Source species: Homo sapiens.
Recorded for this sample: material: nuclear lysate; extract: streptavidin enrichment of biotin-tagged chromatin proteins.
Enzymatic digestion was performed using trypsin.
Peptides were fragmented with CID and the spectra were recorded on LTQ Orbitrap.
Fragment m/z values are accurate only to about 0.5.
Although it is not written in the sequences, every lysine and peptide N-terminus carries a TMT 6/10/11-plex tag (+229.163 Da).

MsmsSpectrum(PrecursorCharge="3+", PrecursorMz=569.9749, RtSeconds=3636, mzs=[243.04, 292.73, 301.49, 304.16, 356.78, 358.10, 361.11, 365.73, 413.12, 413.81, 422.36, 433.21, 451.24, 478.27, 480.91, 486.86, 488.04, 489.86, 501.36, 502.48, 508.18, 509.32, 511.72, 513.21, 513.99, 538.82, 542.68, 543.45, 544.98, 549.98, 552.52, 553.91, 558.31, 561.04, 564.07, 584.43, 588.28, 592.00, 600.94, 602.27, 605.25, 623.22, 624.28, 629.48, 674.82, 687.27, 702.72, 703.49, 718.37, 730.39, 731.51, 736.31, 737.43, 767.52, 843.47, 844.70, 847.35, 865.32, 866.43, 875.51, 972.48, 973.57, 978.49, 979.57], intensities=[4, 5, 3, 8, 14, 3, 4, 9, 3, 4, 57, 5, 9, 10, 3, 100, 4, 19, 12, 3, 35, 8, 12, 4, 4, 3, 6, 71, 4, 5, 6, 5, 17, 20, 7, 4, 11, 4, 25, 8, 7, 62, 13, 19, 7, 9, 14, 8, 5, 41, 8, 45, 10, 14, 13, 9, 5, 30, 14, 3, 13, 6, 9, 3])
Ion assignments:
y2 +ER 304.16
y3 +F 451.24
y4 +G 508.18
y5 +D 623.22
y6 +L 736.31
y7 +E 865.32
y8 +L 978.49
y8²⁺ 489.86
y9²⁺ +Q 553.91
b3 +SLA 501.36
b4 +T 602.27
b5 +Q 730.39
b6 +L 843.47
b6²⁺ 422.36
b7 +E 972.48
b7²⁺ 486.86
b8²⁺ +L 543.45
b9²⁺ +D 600.94
b10²⁺ +G 629.48
b11²⁺ +F 702.72
b12²⁺ +E 767.52
y5-H2O 605.25
y7-H2O 847.35
y12-H2O²⁺ 687.27
b3 isotope 502.48
y4 isotope 509.32
y5 isotope 624.28
b5 isotope 731.51
y6 isotope 737.43
y7 isotope 866.43
b7 isotope 973.57
y8 isotope 979.57
First choice: SLATQLELDGFER
Reliability: 99%
Mods: only the fixed ones
Molecular formula: C72[13C]4H123N18[15N]O25
Calculated mass: 1706.9042 Da
Matched intensity: 77%
Bond coverage: 10 of 12
Species: Homo sapiens
Measured neutral mass: 1706.903 Da
Termini: one end was not made by the enzyme